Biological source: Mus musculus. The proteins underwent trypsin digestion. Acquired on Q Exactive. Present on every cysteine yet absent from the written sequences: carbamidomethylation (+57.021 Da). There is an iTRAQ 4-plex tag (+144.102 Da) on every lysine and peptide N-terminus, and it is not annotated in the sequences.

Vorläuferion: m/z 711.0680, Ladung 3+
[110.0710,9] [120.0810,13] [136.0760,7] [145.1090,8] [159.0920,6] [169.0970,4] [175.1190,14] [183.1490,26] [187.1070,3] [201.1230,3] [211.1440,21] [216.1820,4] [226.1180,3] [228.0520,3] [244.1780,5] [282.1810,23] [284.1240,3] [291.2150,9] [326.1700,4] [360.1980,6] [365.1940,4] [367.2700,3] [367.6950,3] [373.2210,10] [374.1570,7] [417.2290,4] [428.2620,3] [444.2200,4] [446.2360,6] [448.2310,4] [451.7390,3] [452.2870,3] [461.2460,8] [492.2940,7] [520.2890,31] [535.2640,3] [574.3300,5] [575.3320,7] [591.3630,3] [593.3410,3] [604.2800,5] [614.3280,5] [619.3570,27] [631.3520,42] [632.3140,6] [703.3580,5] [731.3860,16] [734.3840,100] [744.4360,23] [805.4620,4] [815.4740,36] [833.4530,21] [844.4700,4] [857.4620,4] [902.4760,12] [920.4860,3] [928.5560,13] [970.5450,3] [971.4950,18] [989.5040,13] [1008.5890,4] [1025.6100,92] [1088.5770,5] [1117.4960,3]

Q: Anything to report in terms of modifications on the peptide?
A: None to report.

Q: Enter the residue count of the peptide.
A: It contains 19 residues.

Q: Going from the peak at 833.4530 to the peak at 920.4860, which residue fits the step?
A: Gap: 87.0330 | Match: serine (S) | Residue mass: 87.0320

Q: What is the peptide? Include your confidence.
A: VEFVDVSSVPLAIGLTGQR - confident

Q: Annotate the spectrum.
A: immonium F = 120.0810 | intact tag = 145.1090 | int. VS-H2O = 169.0970 | y1 = 175.1190 | int. PL-CO = 183.1490 | int. VS = 187.1070 | int. PL = 211.1440 | a1 = 216.1820 | b1 = 244.1780 | int. PLA = 282.1810 | y3 = 360.1980 | b2 = 373.2210 | y4-NH3 = 444.2200 | int. PLAIG = 452.2870 | y4 = 461.2460 | a3 = 492.2940 | b3 = 520.2890 | y5 = 574.3300 | a4 = 591.3630 | y6-NH3 = 614.3280 | b4 = 619.3570 | y6 = 631.3520 | b5 = 734.3840 | y7 = 744.4360 | a6 = 805.4620 | y8 = 815.4740 | b6 = 833.4530 | b7-H2O = 902.4760 | b7 = 920.4860 | y9 = 928.5560 | b8-H2O = 989.5040 | y10-NH3 = 1008.5890 | y10 = 1025.6100 | b9-H2O = 1088.5770

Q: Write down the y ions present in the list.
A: y1, y3, y4, y5, y6, y7, y8, y9 and y10.

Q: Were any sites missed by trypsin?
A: No missed sites.

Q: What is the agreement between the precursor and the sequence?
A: m/z calculated: 711.0675. Resulting error: +0.7 ppm.